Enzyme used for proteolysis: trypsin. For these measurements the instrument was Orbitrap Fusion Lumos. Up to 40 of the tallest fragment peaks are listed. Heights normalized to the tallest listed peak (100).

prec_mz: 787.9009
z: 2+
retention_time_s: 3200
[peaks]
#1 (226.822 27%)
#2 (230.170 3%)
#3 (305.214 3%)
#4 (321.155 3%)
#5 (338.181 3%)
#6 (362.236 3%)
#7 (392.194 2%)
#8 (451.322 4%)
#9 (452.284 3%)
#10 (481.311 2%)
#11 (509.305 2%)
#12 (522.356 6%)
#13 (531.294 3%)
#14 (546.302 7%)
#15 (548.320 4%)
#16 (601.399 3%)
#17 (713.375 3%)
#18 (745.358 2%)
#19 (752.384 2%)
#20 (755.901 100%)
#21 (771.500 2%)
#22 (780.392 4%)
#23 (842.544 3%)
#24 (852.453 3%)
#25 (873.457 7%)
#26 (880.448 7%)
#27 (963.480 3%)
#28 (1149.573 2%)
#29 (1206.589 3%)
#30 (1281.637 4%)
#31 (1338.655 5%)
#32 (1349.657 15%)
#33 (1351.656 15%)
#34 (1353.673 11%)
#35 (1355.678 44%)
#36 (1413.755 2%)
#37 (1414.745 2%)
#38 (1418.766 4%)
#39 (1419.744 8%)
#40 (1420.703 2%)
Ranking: {"[+304.2071]-GFEGGQM[+15.9949]PLYR": "probable"}
Mass error: -0.7 ppm
Share of listed intensity explained: 44%
Cleavages seen: 6 of 10
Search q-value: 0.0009
Peaks accounted for: tag ion = 305.21, y2-17 = 321.16, y2 = 338.18, b1 = 362.24, a2 = 481.31, b2 = 509.31, y4-17 = 531.29, y4 = 548.32, b5 = 752.38, p-64^2 = 755.90, a6 = 852.45, y8-64 = 873.46, b6 = 880.45, b7-64 = 963.48, y10-64 = 1149.57